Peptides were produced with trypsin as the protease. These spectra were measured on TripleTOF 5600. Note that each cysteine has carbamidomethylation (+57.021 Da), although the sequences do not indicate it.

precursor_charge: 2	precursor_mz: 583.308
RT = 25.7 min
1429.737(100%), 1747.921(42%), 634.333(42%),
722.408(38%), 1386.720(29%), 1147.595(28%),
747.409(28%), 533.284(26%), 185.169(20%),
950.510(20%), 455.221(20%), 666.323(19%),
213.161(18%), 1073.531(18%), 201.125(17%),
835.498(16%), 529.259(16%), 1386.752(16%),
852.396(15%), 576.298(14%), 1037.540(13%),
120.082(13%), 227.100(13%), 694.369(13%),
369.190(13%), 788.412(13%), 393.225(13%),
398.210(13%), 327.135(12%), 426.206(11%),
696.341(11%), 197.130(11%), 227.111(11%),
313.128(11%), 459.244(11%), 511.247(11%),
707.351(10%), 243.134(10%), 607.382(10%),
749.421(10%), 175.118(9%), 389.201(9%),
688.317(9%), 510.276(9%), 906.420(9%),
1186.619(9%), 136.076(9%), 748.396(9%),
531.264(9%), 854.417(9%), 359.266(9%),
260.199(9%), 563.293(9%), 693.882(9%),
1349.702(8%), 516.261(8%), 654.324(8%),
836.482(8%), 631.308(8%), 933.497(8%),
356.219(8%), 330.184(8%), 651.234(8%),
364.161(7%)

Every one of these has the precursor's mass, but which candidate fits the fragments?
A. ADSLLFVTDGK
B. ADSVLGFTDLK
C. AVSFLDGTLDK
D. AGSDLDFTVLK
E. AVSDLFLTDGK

Candidate D: AGSDLDFTVLK.

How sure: 99%
Peak assignments: 722.41 y6; 950.51 y8; 835.50 y7; 1037.54 y9; 120.08 immonium F; 426.21 b5-H2O; 607.38 y5; 510.28 y9-H2O^2; 906.42 b9; 359.27 y3; 260.20 y2; 933.50 y8-NH3